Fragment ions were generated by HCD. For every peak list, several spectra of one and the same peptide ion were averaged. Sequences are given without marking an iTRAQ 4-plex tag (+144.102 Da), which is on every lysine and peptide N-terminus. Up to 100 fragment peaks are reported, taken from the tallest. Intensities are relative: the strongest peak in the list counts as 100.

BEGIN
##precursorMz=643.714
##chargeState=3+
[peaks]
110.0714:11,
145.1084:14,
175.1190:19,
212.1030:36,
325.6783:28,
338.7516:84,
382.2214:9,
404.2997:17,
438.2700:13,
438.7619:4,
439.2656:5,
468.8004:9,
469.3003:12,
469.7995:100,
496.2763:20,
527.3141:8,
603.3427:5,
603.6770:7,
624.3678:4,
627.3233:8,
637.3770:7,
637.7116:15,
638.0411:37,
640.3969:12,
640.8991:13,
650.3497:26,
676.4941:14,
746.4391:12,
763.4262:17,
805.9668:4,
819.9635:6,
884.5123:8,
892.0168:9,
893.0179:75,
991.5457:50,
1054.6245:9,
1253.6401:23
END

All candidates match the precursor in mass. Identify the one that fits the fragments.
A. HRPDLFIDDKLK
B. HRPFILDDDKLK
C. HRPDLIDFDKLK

Choose C, HRPDLIDFDKLK. A count of matched b and y ions gives 13 for A, 10 for B and 18 for C.

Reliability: 99%
Annotated peaks: immonium H at 110.0714, cleaved tag at 145.1084, b4++ at 325.6783, y3++ at 338.7516, b5++ at 382.2214, y2 at 404.2997, b2 at 438.2700, b6++ at 438.7619, b2 isotope at 439.2656, y5++ at 469.7995, b7++ at 496.2763, y6++ at 527.3141, b9++ at 627.3233, prec-H2O+++ at 637.7116, prec-NH3+++ at 638.0411, y8++ at 640.3969, y8++ isotope at 640.8991, b4 at 650.3497, y3 at 676.4941, y10++ at 746.4391, b5 at 763.4262, b11++ at 819.9635, b7 at 991.5457, b9 at 1253.6401